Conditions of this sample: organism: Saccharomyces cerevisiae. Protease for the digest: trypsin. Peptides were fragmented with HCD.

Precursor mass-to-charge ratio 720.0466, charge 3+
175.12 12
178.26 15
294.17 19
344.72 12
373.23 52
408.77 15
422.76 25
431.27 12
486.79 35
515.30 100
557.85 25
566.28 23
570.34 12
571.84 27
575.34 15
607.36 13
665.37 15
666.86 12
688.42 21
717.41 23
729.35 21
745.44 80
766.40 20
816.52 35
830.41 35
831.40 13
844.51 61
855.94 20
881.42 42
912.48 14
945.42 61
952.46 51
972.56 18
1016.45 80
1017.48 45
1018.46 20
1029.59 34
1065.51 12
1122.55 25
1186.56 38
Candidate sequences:
1. HRPIALGVQGLADTYMM[+15.9949]LR [uncertain]
2. HRPIALGVQGLADTYM[+15.9949]MLR [outside chance]
Precursor neutral mass: 2157.118 Da
Identified fragments for the leading candidate: {"175.12": "y1", "294.17": "b2", "344.72": "b6^2", "373.23": "b7^2", "422.76": "b8^2", "486.79": "b9^2", "515.30": "b10^2", "566.28": "y4", "571.84": "b11^2", "575.34": "b5", "607.36": "b12^2", "688.42": "b6", "729.35": "y5", "745.44": "b7", "766.40": "y6-CH4SO", "816.52": "a8", "844.51": "b8", "881.42": "y7-CH4SO", "945.42": "y7", "952.46": "y8-CH4SO", "972.56": "b9", "1016.45": "y8", "1029.59": "b10", "1122.55": "y10-CH4SO", "1186.56": "y10"}